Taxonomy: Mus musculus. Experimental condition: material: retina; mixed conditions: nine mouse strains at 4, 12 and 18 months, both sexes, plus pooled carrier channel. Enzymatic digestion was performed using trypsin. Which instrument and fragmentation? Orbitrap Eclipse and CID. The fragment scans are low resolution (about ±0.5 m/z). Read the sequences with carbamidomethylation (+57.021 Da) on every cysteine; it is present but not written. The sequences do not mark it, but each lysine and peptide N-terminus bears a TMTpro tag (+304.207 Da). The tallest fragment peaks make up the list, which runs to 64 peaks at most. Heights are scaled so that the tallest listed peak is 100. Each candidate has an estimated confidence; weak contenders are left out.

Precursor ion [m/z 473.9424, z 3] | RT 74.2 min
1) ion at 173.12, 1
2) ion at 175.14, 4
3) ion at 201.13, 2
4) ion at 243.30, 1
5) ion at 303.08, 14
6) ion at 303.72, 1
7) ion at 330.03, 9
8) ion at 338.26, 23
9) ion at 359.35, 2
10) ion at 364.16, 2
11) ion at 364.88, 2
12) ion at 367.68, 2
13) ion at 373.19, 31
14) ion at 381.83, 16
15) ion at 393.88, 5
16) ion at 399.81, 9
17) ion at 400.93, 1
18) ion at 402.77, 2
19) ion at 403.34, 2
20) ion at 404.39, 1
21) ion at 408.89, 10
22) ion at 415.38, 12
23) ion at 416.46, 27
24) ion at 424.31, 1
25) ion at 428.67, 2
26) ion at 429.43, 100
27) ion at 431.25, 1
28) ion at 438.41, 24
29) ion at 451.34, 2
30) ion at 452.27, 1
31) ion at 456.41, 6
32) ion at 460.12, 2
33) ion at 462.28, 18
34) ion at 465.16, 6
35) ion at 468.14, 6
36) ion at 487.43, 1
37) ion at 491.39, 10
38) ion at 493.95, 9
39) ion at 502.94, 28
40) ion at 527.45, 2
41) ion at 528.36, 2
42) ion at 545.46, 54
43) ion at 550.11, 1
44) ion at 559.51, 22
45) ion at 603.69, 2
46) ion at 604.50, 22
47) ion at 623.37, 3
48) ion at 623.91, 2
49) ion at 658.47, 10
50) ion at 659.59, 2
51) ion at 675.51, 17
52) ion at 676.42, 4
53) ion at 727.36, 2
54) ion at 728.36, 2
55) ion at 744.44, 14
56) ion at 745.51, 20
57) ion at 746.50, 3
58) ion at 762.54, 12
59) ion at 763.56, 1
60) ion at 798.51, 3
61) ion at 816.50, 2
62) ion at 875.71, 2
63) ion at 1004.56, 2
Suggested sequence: GELASLELQR
Certainty: 99%
Modifications: only the fixed ones | Formula: C55[13C]7H107N15[15N]2O20 | Share of listed intensity explained: 86% | Bond coverage: 8 of 9 | Neutral mass: 1418.805 Da | Residues whose order the peaks leave open: G1-E2
Identified fragments: 175.14 is y1, 303.08 is b3++ or y2, 330.03 is y5++, 338.26 is b4++, 373.19 is y6++, 381.83 is b5++, 399.81 is y7-H2O++, 408.89 is y7++, 416.46 is y3, 429.43 is b6-H2O++, 438.41 is b6++, 456.41 is y8-H2O++, 468.14 is prec-H2O+++, 491.39 is b2, 493.95 is b7-H2O++, 502.94 is b7++, 545.46 is y4, 559.51 is b8++, 604.50 is b3, 623.37 is b9++, 658.47 is y5, 659.59 is y5 isotope, 675.51 is b4, 676.42 is b4 isotope, 744.44 is b5-H2O, 745.51 is y6, 746.50 is y6 isotope, 762.54 is b5, 763.56 is b5 isotope, 798.51 is y7-H2O, 816.50 is y7